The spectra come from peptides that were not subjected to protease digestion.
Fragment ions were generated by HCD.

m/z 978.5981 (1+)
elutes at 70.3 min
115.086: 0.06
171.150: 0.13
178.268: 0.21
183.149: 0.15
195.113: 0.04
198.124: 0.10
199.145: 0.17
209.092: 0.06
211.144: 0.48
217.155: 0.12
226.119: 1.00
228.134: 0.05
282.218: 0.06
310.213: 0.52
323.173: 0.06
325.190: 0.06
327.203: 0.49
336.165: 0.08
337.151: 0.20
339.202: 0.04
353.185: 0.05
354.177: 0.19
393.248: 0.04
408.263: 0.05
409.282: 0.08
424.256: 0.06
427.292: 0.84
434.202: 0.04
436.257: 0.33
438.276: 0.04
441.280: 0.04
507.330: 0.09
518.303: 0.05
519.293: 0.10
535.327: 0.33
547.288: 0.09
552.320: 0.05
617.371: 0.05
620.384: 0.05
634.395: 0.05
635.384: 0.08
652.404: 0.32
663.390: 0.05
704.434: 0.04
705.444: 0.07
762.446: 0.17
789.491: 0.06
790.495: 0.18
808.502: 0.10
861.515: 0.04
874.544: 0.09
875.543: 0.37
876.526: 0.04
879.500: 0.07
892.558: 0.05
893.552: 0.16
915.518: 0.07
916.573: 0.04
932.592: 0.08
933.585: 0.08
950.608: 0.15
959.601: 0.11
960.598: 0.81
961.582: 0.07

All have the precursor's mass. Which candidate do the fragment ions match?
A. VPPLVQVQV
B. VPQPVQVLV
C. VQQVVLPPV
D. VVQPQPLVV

D: VVQPQPLVV. The matched b and y ions number 2 for A, 2 for B, 2 for C and 9 for D.

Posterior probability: 99%
Marked peaks: 427.29 [y4+], 310.21 [int. PLV], 327.20 [b3+], 535.33 [int. PQPLV], 436.26 [int. PQPL], 652.40 [y6+], 354.18 [int. QPQ], 762.45 [b7+], 199.15 [b2+], 171.15 [a2+], 217.16 [y2+], 409.28 [y4-H2O+], 323.17 [int. PQP], 325.19 [int. VQP], 424.26 [b4+], 552.32 [b5+], 861.52 [b8+], 339.20 [int. QPL]